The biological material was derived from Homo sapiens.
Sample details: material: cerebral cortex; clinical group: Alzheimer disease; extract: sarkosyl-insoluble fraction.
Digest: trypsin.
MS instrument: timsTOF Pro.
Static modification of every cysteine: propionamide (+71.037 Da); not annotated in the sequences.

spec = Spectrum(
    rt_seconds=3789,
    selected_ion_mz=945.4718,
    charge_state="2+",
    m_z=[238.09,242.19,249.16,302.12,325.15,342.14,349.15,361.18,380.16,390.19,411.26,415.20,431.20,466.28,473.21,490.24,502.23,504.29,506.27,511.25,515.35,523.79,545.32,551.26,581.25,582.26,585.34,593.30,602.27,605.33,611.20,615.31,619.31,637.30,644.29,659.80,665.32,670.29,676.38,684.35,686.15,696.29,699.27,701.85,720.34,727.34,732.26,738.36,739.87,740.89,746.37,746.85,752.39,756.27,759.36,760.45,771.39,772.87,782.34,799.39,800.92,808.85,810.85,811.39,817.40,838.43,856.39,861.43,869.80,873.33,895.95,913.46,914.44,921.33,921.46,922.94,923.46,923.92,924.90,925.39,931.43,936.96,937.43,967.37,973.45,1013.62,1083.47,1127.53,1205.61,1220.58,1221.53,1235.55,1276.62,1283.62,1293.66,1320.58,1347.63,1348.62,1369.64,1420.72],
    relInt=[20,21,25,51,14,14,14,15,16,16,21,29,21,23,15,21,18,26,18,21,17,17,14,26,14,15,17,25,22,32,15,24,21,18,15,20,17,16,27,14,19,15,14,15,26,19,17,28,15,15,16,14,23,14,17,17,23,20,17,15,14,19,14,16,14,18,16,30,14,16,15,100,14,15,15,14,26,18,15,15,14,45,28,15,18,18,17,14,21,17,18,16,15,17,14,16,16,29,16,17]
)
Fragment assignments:
- y7, 861.43
- y11, 1347.63
- y12²⁺, 738.36
- b2, 302.12
- b3, 415.20
- b11, 1369.64
- y11-H2O²⁺, 665.32
- precursor-CH4SO²⁺, 913.46
- precursor-NH3²⁺, 936.96
Candidate peptides:
1. [Acetyl]-MQLKPM[Oxidation]EINPEM[Oxidation]LNK - 0.90
Elemental formula: C80H136N20O26S3; Calculated mass: 1888.9097 Da; Precursor error: +10.2 ppm; Explained intensity: 17%; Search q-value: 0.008